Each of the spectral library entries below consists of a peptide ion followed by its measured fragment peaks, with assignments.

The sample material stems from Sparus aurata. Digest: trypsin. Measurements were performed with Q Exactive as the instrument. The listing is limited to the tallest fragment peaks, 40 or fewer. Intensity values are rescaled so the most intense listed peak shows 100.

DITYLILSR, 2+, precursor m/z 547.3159
84.045	2	?
84.081	5	?
86.097	57	L/I immonium
88.039	3	a1
110.071	2	?
120.080	10	?
129.102	9	?
130.086	3	?
136.075	12	Y immonium
141.101	3	?
147.112	5	?
156.101	5	?
175.118	10	y1
183.112	6	?
199.179	3	internal LI-CO
201.122	100	a2
227.174	2	internal LI
229.117	29	b2
230.149	3	?
237.122	21	internal TY-CO
245.123	3	y2-NH3
249.158	3	internal YL-CO
262.149	8	y2
265.117	10	internal TY
277.153	3	internal YL
284.159	2	?
294.146	3	?
312.153	15	b3-H2O
330.164	9	b3
358.206	3	y3-NH3
375.233	12	y3
378.200	6	internal ITY
447.221	2	?
475.216	4	b4-H2O
488.316	25	y4
493.227	2	b4
601.400	34	y5
732.377	2	?
764.461	21	y6
865.509	35	y7
Chance of being right: 99%